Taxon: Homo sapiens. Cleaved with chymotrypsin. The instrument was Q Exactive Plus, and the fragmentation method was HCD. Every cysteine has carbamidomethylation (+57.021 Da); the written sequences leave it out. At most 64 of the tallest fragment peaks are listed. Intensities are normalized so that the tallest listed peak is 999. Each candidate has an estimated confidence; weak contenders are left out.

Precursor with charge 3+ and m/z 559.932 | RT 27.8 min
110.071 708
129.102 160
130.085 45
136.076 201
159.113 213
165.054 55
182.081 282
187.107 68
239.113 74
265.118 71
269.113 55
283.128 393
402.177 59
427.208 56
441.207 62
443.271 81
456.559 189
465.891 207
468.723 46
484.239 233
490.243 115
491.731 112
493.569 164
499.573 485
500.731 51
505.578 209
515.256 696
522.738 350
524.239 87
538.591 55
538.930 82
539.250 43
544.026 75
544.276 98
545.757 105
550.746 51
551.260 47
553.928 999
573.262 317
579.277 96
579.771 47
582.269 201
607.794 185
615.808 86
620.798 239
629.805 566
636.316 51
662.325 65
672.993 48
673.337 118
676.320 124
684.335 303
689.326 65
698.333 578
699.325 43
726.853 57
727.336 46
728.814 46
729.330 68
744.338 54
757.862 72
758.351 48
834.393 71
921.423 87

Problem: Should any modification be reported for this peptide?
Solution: No.

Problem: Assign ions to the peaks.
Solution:
imm H	110.071
imm Y	136.076
a_2	159.113
y_1	182.081
b_2	187.107
int(TH)	239.113
y_2-H2O	265.118
y_2	283.128
y_3-H2O	402.177
b_5	515.256
b_9(2+)	522.738
p-H2O(3+)	553.928
y_9-H2O(2+)	573.262
b_10(2+)	579.277
y_9(2+)	582.269
b_11-H2O(2+)	620.798
b_11(2+)	629.805
b_12-H2O(2+)	689.326
b_12(2+)	698.333

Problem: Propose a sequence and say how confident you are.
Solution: SVGRDEREDITHTY
How sure: confident

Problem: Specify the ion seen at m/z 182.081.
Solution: What appears at m/z 182.081 is y_1, namely the last residue (Y), charge 1+.

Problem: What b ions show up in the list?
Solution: b2, b5, b9, b10, b11 and b12.

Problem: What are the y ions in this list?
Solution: y1, y2 and y9.

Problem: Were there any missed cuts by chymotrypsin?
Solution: Zero.